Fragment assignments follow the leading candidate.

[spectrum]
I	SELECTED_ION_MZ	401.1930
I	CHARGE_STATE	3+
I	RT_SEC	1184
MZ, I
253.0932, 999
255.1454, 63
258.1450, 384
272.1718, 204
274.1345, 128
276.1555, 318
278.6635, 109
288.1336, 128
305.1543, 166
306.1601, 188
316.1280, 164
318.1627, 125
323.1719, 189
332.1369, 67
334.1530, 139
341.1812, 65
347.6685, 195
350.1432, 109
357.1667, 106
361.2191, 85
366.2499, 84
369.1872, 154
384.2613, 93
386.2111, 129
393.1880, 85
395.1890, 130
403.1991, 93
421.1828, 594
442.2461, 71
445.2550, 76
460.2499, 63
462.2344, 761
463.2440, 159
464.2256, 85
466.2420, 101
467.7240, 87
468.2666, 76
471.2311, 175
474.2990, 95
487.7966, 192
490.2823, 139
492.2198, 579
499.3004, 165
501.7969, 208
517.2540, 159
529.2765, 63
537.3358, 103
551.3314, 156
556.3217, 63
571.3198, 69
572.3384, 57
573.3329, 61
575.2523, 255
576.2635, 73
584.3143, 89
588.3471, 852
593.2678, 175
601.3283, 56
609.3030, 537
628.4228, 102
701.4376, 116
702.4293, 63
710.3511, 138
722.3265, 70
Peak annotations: 276.16 is y2 +EK, 462.23 is y3 +W, 609.30 is y4 +F, 305.15 is y4++, 710.35 is y5 +T, 253.09 is b2 +DH, 350.14 is b3 +P, 421.18 is b4 +A, 492.22 is b5 +A, 593.27 is b6 +T, 258.15 is y2-H2O, 466.24 is y8-H2O++, 332.14 is b3-H2O, 575.25 is b6-H2O, 288.13 is b6-H2O++, 722.33 is b7-H2O, 393.19 is a4, 464.23 is a5, 395.19 is p-H2O+++, 306.16 is internal-FW-CO, 316.13 is internal-WE, 334.15 is internal-FW, 341.18 is internal-PAAT
Proposed sequence: DHPAATFWEK
Confidence: secure
Mods: none
Elemental formula: C56H76N14O16
Theoretical neutral mass: 1200.5564 Da
Precursor error: +0.7 ppm
Share of listed intensity explained: 54%
Cleavages seen: 7 of 9
Species: Myxococcus xanthus

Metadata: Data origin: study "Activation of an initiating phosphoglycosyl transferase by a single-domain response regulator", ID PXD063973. Material from Myxococcus xanthus DK 1622 was analysed. Experimental condition: strain: DK1622 background; material: cells. The proteins underwent trypsin digestion. Acquisition: HCD on Orbitrap Exploris 480.